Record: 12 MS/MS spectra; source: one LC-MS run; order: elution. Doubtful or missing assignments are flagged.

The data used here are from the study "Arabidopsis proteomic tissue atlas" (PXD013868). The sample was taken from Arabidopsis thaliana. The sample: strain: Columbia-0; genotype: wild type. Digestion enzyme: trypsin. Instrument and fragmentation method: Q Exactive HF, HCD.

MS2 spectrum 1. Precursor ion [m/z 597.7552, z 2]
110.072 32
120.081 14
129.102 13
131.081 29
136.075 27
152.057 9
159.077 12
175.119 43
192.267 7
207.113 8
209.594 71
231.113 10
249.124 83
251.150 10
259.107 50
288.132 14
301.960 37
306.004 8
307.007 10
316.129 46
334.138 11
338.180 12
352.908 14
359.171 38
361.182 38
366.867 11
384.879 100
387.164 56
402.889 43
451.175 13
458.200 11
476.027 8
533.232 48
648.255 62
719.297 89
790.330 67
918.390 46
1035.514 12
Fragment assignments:
719.297 → b8
249.124 → a2
790.330 → y8
648.255 → y6
387.164 → b4-H2O
259.107 → b2-H2O
533.232 → y5
918.390 → y10
316.129 → b3-H2O
175.119 → y1
361.182 → y3
120.081 → immonium F
334.138 → b3
458.200 → b5-H2O
Possible peptides:
  EFGAAADGDADR | 99%

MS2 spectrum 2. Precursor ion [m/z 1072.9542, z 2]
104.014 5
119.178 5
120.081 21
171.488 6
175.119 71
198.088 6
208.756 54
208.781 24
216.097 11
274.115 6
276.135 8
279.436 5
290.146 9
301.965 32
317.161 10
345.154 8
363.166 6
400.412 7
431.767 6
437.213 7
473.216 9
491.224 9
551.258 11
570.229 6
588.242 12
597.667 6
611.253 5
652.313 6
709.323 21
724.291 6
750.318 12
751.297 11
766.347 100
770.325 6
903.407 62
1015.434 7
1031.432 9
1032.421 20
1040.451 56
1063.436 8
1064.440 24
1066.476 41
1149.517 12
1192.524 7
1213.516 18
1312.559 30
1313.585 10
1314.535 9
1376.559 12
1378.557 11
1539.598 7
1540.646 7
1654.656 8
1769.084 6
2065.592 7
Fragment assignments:
766.347 → y7
175.119 → y1
903.407 → y8
1040.451 → precursor-CH4SO²⁺
1066.476 → y9
709.323 → y6
120.081 → immonium F
1213.516 → y10
750.318 → b7-H2O
588.242 → b6-NH3
1376.559 → y11
216.097 → b3
551.258 → y4
1378.557 → b11
751.297 → b7-NH3
290.146 → y2
491.224 → b5
473.216 → b5-H2O
276.135 → internal FQ
345.154 → b4-H2O
1063.436 → precursor-H2O²⁺
437.213 → y3
1015.434 → y16²⁺
652.313 → y5
363.166 → b4
770.325 → y12²⁺
198.088 → b3-H2O
Possible peptides:
  GGTFQNYYM(+15.99)YHGGTNFDR at M+1 | 99%

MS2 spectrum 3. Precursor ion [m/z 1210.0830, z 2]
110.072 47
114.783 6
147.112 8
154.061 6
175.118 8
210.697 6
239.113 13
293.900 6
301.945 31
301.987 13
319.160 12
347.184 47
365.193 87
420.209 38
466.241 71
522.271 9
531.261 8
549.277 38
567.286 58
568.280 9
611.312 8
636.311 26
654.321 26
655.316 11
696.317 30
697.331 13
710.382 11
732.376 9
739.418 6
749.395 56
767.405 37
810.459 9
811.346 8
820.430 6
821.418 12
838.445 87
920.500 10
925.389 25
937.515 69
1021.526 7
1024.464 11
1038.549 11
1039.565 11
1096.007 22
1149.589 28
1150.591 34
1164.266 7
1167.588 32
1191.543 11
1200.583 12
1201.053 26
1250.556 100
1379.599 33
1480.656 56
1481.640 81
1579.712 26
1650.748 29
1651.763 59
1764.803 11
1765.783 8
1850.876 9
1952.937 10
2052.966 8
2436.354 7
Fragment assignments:
1250.556 → y11
838.445 → b8
365.193 → b3
466.241 → b4
937.515 → b9
1651.763 → y15 13C
567.286 → b5
749.395 → b7-H2O
1480.656 → y13
347.184 → b3-H2O
110.072 → immonium H
420.209 → y4
549.277 → b5-H2O
767.405 → b7
1150.591 → b11-H2O 13C
1379.599 → y12
1167.588 → b11
696.317 → y6
1650.748 → y15
1149.589 → b11-H2O
654.321 → b6
636.311 → b6-H2O
1579.712 → y14
925.389 → y8
239.113 → internal HT
821.418 → b8-NH3
319.160 → y3
1038.549 → b10
1024.464 → y9
1850.876 → b17
811.346 → y7
2052.966 → y19
147.112 → y1
1021.526 → b10-NH3
820.430 → b8-H2O
Possible peptides:
  NIHTTSLAVTEPEVNDEFTGDK at M+2 | 99%

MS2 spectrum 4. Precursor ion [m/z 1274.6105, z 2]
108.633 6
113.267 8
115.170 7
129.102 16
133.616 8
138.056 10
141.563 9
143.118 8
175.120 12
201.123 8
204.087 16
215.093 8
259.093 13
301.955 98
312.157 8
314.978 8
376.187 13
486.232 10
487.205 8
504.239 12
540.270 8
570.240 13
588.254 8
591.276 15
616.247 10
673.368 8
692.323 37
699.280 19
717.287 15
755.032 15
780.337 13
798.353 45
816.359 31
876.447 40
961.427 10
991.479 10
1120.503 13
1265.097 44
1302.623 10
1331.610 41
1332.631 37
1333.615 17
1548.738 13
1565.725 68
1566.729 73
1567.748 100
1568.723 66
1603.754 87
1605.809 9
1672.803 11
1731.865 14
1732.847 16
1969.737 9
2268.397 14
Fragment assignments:
1603.754 → y14
798.353 → b7-H2O
1265.097 → precursor-H2O²⁺
876.447 → y8
692.323 → y6
816.359 → b7
699.280 → b6-H2O
129.102 → y1-H2O
591.276 → y5
717.287 → b6
1731.865 → y15
376.187 → y3
1120.503 → y10
504.239 → y4
991.479 → y9
486.232 → y4-H2O
616.247 → b5
588.254 → a5
487.205 → b4
201.123 → a2
Possible peptides:
  EVEEETVKPC(+57.02)LIEDALTSQNDK at M+1 | 99%

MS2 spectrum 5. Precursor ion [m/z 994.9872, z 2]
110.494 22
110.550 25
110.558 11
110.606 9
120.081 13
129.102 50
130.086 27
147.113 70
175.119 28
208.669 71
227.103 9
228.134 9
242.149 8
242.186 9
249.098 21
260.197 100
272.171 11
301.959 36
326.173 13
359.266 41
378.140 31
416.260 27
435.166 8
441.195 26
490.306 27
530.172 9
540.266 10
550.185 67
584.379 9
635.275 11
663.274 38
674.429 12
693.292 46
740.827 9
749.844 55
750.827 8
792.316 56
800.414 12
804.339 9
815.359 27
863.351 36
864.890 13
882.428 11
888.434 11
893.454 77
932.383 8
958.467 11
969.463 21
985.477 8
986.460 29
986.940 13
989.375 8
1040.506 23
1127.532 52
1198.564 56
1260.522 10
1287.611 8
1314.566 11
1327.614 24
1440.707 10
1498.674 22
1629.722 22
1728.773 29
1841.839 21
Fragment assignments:
260.197 → y2
893.454 → y16²⁺
147.113 → y1
749.844 → b14²⁺
129.102 → y1-H2O
693.292 → b13²⁺
359.266 → y3
1728.773 → b16
815.359 → b15²⁺
490.306 → y4
130.086 → y1-NH3
1629.722 → b15
1498.674 → b14
1841.839 → b17
864.890 → b16²⁺
326.173 → internal PVE
674.429 → y6
800.414 → y14²⁺
1314.566 → b12
242.186 → y2-H2O
740.827 → b14-H2O²⁺
989.375 → b9
985.477 → precursor-H2O²⁺
Possible peptides:
  SDGEGEEERPVEALMVLK at M+1 | 99%

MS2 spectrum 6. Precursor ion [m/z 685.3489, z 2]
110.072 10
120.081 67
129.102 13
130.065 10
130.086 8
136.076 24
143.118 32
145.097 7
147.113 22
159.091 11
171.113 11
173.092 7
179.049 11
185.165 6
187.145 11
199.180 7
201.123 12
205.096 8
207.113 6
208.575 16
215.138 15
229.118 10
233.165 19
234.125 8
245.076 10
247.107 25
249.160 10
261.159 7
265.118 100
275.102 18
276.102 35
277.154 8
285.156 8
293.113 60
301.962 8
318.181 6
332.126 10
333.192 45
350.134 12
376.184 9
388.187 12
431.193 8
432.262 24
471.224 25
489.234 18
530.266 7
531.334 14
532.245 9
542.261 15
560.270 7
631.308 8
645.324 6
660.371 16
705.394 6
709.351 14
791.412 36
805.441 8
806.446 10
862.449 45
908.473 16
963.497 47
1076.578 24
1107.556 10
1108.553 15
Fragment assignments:
265.118 → a2
293.113 → b2
963.497 → y8
333.192 → y2
862.449 → y7
791.412 → y6
1076.578 → y9
432.262 → y3
136.076 → immonium Y
147.113 → y1
275.102 → b2-H2O
489.234 → b4-H2O
660.371 → y5
215.138 → internal LT
531.334 → y4
129.102 → y1-H2O
201.123 → internal EV-CO
388.187 → b3-H2O
187.145 → internal LT-CO
159.091 → immonium W
249.160 → internal YL-CO
332.126 → internal AME
229.118 → internal EV
431.193 → internal AMEV
130.086 → y1-NH3
277.154 → internal YL
173.092 → internal TA
560.270 → b5-H2O
145.097 → internal TA-CO
Possible peptides:
  EYLTAMEVVWK at M+1 | 99%

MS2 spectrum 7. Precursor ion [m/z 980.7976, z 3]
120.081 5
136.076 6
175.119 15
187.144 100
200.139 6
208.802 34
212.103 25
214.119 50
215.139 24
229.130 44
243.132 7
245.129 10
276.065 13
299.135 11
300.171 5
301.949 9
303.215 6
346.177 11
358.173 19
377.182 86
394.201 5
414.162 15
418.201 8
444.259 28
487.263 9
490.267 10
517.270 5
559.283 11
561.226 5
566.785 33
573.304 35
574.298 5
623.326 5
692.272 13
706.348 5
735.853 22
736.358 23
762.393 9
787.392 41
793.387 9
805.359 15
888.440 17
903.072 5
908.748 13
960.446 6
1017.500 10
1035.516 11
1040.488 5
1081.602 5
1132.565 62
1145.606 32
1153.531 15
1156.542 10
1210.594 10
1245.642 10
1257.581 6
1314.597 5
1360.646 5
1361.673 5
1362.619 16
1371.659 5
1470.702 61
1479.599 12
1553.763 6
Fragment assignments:
187.144 → a2
1132.565 → y9
787.392 → y6
566.785 → y9²⁺
215.139 → b2
888.440 → y7
1362.619 → y23²⁺
414.162 → internal PNSD
175.119 → y1
908.748 → y23³⁺
692.272 → internal PNSDFM
1035.516 → y8
346.177 → internal PFT
299.135 → internal PNS
1245.642 → y10
1017.500 → y8-H2O
960.446 → y16²⁺
303.215 → y2
394.201 → y6²⁺
623.326 → y10²⁺
120.081 → immonium F
Possible peptides:
  TIPNSDFMLENGVC(+57.02)DLPFTPEEEKR at M+2 | 85%

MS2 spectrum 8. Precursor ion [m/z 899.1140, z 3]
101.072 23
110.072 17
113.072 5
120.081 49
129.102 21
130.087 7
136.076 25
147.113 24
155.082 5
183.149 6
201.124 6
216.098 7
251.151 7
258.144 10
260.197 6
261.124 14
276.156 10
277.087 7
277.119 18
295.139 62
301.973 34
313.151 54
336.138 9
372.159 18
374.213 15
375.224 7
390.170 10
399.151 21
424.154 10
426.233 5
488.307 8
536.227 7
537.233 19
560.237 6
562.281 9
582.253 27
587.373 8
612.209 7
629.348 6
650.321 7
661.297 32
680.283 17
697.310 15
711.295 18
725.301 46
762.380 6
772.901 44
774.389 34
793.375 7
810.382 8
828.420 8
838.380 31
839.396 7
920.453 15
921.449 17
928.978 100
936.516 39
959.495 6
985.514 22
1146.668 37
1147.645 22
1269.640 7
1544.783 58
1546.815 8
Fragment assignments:
928.978 → y17²⁺
295.139 → internal PSQ-H2O
1544.783 → y14
313.151 → internal PSQ
120.081 → immonium F
725.301 → b6
772.901 → y14²⁺
936.516 → y8
1146.668 → y10
774.389 → b7-CH4SO
661.297 → b6-CH4SO
838.380 → b7
582.253 → internal PSQPGD
147.113 → y1
101.072 → immonium Q
985.514 → y18²⁺
129.102 → y1-H2O
399.151 → internal PGDE
277.119 → internal FE
372.159 → internal EM(+15.99)L-H2O
110.072 → immonium H
920.453 → y17-NH3²⁺
697.310 → a6
374.213 → internal M(+15.99)LI
261.124 → internal M(+15.99)L
276.156 → y2
258.144 → y2-H2O
424.154 → internal FEM(+15.99)
390.170 → internal EM(+15.99)L
336.138 → b3
488.307 → y4
587.373 → y5
828.420 → y15-NH3²⁺
612.209 → b5
375.224 → y3
277.087 → internal EM(+15.99)
216.098 → internal SQ
130.087 → y1-NH3
629.348 → y11-H2O²⁺
426.233 → internal IPSQ
155.082 → internal PG
Possible peptides:
  GMFEM(+15.99)LIPSQPGDEPLPHDVLVEK at M+1 | 95%

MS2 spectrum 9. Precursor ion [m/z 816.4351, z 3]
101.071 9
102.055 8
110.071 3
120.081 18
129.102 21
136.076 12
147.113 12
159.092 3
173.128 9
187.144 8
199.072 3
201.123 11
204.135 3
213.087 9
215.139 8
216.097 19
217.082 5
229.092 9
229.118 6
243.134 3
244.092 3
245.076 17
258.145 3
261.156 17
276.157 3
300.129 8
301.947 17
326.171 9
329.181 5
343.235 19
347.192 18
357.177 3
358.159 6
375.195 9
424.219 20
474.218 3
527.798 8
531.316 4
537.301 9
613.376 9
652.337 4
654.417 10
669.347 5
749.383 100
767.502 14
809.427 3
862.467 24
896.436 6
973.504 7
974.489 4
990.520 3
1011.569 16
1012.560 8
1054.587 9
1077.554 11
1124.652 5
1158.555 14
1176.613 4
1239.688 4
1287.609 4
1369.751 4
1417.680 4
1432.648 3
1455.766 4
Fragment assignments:
749.383 → y7
862.467 → y8
129.102 → y1-H2O
424.219 → y4
216.097 → internal SQ
343.235 → b3
261.156 → y3
245.076 → internal ED
1011.569 → b9
767.502 → b7
147.113 → y1
136.076 → immonium Y
1077.554 → y10
201.123 → internal DI-CO
654.417 → b6
326.171 → internal LPD
213.087 → internal PD
375.195 → y7²⁺
537.301 → y5
101.071 → immonium Q
187.144 → internal LT-CO
215.139 → internal LT
102.055 → immonium E
973.504 → y9-NH3
358.159 → internal LED
229.118 → internal DI
896.436 → y16²⁺
1124.652 → b10
217.082 → internal ES
329.181 → internal SQL
669.347 → internal PTLLED
652.337 → y6
1455.766 → b13
1417.680 → y13-NH3
1239.688 → b11
204.135 → y2
990.520 → y9
243.134 → internal LE
199.072 → internal ES-H2O
Possible peptides:
  KLTPTLLEDIDESQLPDIYGGK at M+2 | 99%

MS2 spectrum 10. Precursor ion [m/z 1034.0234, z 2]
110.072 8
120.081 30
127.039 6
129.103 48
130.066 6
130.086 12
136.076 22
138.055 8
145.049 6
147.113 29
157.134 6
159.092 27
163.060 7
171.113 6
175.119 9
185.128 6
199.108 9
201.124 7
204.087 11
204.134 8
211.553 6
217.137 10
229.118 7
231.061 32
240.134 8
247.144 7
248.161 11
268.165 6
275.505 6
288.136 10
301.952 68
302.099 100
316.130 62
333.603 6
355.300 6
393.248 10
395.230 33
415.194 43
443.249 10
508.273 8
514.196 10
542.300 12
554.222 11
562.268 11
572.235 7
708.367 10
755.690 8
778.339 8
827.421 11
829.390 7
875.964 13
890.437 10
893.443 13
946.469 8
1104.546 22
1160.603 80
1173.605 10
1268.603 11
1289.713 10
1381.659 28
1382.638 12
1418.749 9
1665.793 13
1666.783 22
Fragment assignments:
1160.603 → y11
316.130 → b2
129.103 → y1-H2O
415.194 → b3
120.081 → immonium F
147.113 → y1
159.092 → immonium W
875.964 → y16²⁺
893.443 → y8
130.086 → y1-NH3
562.268 → b4
393.248 → y3
1173.605 → b10
288.136 → a2
508.273 → y4
778.339 → b6
268.165 → internal PGI
Possible peptides:
  WEVFSEKPGIWGAADFVK at M+1 | 99%

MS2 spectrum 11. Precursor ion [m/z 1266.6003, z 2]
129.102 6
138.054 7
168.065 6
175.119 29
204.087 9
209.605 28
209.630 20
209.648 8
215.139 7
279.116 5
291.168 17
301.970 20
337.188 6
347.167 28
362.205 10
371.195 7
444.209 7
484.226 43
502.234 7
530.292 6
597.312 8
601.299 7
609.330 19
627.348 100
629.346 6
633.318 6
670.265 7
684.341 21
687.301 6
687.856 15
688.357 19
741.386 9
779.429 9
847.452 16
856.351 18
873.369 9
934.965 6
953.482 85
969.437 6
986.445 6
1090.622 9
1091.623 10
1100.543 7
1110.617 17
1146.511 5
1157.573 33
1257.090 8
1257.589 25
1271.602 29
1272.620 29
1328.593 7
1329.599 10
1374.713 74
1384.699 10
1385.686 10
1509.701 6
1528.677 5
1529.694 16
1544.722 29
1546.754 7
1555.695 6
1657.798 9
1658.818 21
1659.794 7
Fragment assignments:
953.482 → y9
484.226 → y4
1157.573 → y11
175.119 → y1
1271.602 → y12
1544.722 → y14
347.167 → y3
1257.589 → precursor-NH3²⁺ 13C
684.341 → y6
856.351 → b8-NH3
1384.699 → y13
873.369 → b8
1657.798 → y15
1257.090 → precursor-NH3²⁺
597.312 → y5
670.265 → b7-NH3
1100.543 → y10
444.209 → b5
969.437 → b9-NH3
687.301 → b7
986.445 → b9
Possible peptides:
  GADSLENWLC(+57.02)INGFPATSIHGDR at M+2 | 99%

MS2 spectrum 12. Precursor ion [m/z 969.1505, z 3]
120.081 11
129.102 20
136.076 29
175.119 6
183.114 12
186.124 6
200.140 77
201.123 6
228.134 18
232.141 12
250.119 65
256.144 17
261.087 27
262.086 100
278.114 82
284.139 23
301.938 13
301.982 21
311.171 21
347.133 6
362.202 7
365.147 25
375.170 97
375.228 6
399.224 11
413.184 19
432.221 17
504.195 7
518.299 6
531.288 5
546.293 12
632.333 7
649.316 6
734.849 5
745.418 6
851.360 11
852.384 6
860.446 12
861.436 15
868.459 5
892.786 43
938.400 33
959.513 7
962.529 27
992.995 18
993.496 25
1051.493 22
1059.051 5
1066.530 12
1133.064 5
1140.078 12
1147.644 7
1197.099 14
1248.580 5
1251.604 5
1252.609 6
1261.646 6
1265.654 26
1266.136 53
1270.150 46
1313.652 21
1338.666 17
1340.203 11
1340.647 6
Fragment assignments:
262.086 → b2
375.170 → b3
136.076 → immonium Y
1265.654 → y22²⁺
993.496 → y17²⁺ 13C
311.171 → b3-CH4SO
992.995 → y17²⁺
546.293 → internal PSTLF
1066.530 → y18²⁺
399.224 → internal LPST
120.081 → immonium F
175.119 → y1
868.459 → y7
Possible peptides:
  M(+15.99)NLPSTLFPSIDLAYIEDKYSDISR at M+1 | 80%